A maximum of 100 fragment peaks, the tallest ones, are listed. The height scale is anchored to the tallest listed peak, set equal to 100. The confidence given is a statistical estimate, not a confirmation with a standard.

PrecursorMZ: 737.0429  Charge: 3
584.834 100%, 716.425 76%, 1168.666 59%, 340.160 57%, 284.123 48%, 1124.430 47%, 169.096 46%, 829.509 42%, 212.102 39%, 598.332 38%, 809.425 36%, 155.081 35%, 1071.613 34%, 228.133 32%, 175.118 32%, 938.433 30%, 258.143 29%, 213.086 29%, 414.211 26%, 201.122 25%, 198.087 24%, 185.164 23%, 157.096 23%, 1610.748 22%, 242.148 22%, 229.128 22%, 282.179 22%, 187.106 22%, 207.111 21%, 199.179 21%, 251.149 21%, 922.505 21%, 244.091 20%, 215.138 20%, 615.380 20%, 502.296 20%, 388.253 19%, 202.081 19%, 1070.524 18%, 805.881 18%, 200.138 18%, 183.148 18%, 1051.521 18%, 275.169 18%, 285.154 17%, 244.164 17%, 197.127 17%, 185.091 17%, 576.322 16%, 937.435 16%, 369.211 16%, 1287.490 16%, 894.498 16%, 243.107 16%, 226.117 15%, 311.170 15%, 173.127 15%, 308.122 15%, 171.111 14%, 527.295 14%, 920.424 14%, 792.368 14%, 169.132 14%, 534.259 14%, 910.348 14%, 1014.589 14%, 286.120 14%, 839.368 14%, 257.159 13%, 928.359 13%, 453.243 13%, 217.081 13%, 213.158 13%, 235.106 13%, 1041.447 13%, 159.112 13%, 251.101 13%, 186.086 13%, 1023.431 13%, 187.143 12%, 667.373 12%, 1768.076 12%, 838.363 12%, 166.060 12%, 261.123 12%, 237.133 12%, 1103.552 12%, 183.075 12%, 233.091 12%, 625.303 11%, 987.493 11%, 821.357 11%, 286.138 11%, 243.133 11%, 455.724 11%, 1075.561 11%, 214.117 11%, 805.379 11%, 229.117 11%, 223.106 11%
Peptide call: SGYSSTGSSGGLPGGQITLNIQK (high)
Formula: C93H153N27O35; Error: +2.1 ppm; Backbone bonds with an ion: 11 of 22; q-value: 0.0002; Protein match: E3 ubiquitin protein ligase (RNF40, A0A671W5H6); Organism: Sparus aurata; Precursor neutral mass: 2208.107 Da
Peak labels:
* 584.834 = y11(2+)
* 716.425 = y6
* 1168.666 = y11
* 340.160 = int(PGGQ)
* 829.509 = y7
* 212.102 = int(PGG)
* 1071.613 = y10
* 228.133 = int(GGL)
* 258.143 = y2-17
* 615.380 = y5
* 502.296 = y4
* 388.253 = y3
* 202.081 = int(SGG)
* 275.169 = y2
* 576.322 = y11-17(2+)
* 243.107 = int(GGQ)
* 308.122 = b3
* 910.348 = b11-18
* 1014.589 = y9
* 257.159 = y2-18
* 928.359 = b11
* 453.243 = int(PGGQI)
* 1041.447 = b12
* 1023.431 = b12-18

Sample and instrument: Sample species: Sparus aurata. Recorded for this sample: material: skin mucus; treatment: hypoxia. The peptides result from digestion with trypsin. Acquired on Q Exactive.